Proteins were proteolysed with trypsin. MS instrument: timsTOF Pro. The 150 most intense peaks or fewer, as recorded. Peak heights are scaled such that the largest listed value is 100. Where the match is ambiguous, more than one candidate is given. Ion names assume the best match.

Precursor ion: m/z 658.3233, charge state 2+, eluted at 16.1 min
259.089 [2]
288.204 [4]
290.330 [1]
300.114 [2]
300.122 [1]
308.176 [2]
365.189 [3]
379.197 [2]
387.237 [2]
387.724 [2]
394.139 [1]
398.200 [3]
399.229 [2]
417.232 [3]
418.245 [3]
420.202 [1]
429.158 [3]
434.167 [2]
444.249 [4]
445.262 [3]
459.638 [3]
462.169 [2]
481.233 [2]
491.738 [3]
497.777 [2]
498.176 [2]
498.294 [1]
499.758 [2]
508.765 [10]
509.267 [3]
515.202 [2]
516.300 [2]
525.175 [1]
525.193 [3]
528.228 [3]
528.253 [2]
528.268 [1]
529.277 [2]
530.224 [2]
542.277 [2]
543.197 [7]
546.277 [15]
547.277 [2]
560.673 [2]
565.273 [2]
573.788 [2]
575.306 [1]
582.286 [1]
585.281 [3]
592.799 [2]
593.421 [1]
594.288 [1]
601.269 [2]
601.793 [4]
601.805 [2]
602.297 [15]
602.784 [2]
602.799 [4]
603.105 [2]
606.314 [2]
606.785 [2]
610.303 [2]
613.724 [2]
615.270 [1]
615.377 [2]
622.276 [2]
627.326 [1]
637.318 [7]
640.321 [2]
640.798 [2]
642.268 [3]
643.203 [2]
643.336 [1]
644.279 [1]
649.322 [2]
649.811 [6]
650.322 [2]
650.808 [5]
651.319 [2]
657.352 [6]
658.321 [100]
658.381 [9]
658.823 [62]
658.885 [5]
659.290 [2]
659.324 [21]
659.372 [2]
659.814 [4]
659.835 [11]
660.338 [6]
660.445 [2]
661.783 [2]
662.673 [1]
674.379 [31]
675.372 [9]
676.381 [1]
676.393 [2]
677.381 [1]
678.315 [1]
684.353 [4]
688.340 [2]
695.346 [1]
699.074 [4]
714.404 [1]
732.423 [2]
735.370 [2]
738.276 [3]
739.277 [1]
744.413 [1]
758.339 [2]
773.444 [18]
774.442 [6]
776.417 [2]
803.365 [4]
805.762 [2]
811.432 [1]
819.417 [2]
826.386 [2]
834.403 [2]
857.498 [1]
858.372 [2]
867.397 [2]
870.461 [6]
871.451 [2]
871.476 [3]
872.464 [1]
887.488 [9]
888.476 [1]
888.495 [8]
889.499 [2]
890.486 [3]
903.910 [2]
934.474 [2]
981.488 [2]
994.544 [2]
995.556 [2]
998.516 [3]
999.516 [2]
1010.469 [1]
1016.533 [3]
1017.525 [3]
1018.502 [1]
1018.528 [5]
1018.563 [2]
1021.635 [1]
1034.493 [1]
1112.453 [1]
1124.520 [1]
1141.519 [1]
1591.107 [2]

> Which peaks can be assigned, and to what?
* 288.204 = y(2) +LR
* 546.277 = y(4) +EE
* 674.379 = y(5) +K
* 773.444 = y(6) +V
* 887.488 = y(7) +N
* 444.249 = y(7)++
* 1016.533 = y(8) +E
* 508.765 = y(8)++
* 601.805 = y(10)++ +GE
* 300.114 = b(3) +[Acetyl]-AGE
* 429.158 = b(4) +E
* 543.197 = b(5) +N
* 642.268 = b(6) +V
* 1141.519 = b(10)
* 399.229 = y(3)-H2O
* 528.268 = y(4)-H2O
* 870.461 = y(7)-NH3
* 998.516 = y(8)-H2O
* 499.758 = y(8)-H2O++
* 592.799 = y(10)-H2O++
* 525.193 = b(5)-H2O
* 1124.520 = b(10)-NH3
* 515.202 = a(5)
* 649.322 = precursor-H2O++
* 649.811 = precursor-NH3++
* 658.321 = precursor++
* 509.267 = y(8)++ M+1
* 547.277 = y(4) M+1
* 658.823 = precursor++ M+1
* 659.324 = precursor++ M+2
* 774.442 = y(6) M+1
* 888.495 = y(7) M+1
* 889.499 = y(7) M+2
* 999.516 = y(8)-H2O M+1

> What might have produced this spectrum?
1) [Acetyl]-AGEENVKEELR	0.99